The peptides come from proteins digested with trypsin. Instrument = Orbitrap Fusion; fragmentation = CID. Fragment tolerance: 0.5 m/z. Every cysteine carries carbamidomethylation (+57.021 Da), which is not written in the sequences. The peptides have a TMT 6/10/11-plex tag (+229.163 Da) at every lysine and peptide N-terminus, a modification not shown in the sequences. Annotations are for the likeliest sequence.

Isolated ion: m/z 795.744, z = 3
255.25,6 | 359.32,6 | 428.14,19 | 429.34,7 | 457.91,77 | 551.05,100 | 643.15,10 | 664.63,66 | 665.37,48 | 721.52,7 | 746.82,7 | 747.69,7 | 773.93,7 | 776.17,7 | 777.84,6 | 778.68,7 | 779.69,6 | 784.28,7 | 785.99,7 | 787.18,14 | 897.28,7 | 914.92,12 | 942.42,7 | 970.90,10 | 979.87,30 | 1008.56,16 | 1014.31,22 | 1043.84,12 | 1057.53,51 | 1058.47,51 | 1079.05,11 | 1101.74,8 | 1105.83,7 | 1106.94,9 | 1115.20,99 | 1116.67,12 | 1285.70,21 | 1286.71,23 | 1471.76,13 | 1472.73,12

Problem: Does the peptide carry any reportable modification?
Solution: No modifications to list.

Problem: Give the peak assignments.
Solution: 255.25 is y2-NH3, 359.32 is b1, 428.14 is y4 or b2-H2O, 457.91 is y6(2+), 551.05 is y8(2+), 643.15 is b9(2+), 665.37 is y10(2+), 787.18 is y12-H2O(2+), 897.28 is y14(2+), 914.92 is b12(2+) or y6, 942.42 is b6, 970.90 is y15(2+) or b13-H2O(2+), 979.87 is b13(2+), 1014.31 is y16(2+), 1057.53 is b7 or b15(2+), 1285.70 is b9, 1471.76 is b11, 1472.73 is b11 13C

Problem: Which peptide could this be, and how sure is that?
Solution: ESFAMFDLDADKEGVPR
Certainty: 0.99

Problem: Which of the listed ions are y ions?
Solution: y6, y8, y10, y14 and y16.

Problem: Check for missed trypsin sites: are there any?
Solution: 1; cleavage was missed after K12.